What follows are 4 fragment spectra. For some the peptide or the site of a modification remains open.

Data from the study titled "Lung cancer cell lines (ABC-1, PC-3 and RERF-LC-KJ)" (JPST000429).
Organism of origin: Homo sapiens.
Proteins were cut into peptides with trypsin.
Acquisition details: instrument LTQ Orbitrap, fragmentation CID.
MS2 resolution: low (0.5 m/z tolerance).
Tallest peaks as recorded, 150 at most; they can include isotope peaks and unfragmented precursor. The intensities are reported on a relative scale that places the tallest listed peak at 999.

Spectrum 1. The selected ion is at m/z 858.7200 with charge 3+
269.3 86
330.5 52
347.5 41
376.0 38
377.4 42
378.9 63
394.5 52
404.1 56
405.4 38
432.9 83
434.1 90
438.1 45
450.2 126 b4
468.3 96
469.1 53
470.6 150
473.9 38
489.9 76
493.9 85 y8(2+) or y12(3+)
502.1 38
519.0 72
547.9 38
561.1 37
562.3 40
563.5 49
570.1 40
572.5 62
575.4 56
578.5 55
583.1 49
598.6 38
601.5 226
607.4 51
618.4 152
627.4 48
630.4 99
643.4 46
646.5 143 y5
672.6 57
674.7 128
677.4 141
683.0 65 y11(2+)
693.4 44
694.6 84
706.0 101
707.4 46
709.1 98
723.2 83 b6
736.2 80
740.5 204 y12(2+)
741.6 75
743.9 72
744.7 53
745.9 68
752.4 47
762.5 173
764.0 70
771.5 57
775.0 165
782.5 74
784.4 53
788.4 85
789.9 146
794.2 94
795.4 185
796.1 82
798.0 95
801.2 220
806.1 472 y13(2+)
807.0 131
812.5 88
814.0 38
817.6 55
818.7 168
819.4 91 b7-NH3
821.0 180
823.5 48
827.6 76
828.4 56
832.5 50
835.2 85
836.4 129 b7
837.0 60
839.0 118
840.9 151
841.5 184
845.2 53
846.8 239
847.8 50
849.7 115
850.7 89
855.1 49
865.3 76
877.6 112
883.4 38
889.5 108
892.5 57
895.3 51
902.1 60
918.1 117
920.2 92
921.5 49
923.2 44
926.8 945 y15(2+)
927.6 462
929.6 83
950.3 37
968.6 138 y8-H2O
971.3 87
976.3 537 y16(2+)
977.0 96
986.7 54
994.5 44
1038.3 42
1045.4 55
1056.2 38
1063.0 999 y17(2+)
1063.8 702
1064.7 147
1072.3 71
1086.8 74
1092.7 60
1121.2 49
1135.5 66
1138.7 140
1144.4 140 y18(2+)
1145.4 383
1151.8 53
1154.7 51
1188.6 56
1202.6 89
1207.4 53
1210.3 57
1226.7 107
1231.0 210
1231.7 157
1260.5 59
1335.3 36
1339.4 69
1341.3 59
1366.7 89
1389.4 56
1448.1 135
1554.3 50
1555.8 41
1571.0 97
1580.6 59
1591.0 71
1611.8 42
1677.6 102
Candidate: N[+0.9840]GNYC[+71.0371]VLQMDQSYKPDENEVR (moderate, 75%); else NGN[+0.9840]YC[+71.0371]VLQMDQSYKPDENEVR (very weak, 15%)
The peaks do not settle the modification site.
Source protein: Bifunctional purine biosynthesis protein ATIC (ATIC, P31939); Location: 359-379; Organism: Homo sapiens

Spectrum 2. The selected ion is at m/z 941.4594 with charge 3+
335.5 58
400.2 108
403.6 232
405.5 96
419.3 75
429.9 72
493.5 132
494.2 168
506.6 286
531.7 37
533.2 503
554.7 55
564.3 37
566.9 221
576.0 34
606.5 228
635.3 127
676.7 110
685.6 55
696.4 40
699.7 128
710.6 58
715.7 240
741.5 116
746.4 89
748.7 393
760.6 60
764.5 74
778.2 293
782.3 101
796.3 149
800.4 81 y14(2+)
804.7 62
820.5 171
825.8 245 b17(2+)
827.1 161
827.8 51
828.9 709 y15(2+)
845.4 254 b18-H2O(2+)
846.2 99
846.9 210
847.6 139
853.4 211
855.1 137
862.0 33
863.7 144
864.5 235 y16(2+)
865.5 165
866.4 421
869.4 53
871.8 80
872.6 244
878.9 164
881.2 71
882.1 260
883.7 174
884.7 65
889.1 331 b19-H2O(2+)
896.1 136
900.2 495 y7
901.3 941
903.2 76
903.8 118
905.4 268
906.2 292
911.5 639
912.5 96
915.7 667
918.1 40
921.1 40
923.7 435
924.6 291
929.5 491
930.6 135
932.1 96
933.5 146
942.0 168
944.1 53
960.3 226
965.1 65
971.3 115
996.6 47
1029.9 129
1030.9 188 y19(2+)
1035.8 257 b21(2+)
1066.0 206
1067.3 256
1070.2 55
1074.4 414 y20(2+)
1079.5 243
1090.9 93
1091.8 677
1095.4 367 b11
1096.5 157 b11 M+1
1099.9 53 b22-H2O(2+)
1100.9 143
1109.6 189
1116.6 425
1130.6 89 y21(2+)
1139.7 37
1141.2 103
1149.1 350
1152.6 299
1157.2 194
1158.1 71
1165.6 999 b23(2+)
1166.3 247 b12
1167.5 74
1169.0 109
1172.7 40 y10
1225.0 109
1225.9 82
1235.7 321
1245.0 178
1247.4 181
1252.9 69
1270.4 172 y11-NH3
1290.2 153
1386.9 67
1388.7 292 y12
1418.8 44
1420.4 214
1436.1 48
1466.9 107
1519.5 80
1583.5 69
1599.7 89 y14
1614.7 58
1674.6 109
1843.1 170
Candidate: HTGPGILSM[+15.9949]ANAGPNTN[+0.9840]GSQFFIC[+71.0371]TAK (weak, 50%); else HTGPGILSM[+15.9949]ANAGPNTNGSQ[+0.9840]FFIC[+71.0371]TAK (weak, 40%)
The peaks do not settle the modification site.
Source protein: Peptidyl-prolyl cis-trans isomerase A (PPIA, P62937); Location: 92-118; Organism: Homo sapiens

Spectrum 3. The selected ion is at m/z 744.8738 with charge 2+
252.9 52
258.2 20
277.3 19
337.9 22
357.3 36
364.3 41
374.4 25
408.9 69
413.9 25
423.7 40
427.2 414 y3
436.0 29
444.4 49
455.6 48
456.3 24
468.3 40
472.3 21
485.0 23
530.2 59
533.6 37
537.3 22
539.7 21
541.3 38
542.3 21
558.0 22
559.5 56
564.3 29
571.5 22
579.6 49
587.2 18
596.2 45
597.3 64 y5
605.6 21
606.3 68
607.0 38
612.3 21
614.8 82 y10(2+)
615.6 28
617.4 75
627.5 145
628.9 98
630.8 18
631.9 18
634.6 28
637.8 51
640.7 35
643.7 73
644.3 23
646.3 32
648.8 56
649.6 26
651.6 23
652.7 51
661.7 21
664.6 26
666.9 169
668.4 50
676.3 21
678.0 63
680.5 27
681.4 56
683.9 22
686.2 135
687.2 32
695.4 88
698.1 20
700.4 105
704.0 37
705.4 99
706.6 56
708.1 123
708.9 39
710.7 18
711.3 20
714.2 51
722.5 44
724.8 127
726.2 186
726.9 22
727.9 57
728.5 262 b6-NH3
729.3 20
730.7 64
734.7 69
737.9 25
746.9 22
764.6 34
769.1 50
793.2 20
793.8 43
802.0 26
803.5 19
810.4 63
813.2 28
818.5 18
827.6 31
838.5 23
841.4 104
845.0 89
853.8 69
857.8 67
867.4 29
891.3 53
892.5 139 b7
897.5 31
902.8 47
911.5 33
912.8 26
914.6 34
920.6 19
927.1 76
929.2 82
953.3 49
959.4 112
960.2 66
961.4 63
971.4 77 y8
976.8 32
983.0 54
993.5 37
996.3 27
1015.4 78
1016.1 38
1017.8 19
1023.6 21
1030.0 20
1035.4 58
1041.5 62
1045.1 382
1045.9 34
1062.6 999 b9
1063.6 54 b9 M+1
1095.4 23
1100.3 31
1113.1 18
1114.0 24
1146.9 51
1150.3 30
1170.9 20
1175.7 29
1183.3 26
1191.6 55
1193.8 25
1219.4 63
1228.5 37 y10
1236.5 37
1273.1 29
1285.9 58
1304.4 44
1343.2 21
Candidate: FIQENIFGIC[+71.0371]PH (very weak, 35%)

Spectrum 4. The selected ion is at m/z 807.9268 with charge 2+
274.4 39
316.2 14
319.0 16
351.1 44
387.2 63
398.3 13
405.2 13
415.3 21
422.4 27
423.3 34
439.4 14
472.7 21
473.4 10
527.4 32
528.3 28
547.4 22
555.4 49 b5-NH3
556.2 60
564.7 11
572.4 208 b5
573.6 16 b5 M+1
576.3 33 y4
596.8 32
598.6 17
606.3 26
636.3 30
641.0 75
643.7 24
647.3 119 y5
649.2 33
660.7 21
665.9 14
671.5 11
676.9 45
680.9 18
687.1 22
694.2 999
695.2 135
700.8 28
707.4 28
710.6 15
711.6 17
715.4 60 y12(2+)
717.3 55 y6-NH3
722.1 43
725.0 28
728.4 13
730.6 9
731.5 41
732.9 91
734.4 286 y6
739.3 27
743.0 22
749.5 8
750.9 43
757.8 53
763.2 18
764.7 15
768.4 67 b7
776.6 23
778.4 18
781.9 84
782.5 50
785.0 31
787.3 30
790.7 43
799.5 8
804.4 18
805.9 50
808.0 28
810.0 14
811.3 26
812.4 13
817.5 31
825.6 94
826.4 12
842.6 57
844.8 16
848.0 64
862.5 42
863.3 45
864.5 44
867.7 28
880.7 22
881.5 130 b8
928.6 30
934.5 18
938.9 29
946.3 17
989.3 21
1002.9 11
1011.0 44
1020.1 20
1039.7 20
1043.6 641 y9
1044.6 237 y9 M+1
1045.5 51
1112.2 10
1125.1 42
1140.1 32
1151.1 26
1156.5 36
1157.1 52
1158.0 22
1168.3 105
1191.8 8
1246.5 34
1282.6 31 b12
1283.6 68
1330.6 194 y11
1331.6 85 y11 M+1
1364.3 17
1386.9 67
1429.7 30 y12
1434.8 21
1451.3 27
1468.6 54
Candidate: GQVC[+71.0371]LPVISAENWK (strong, 90%)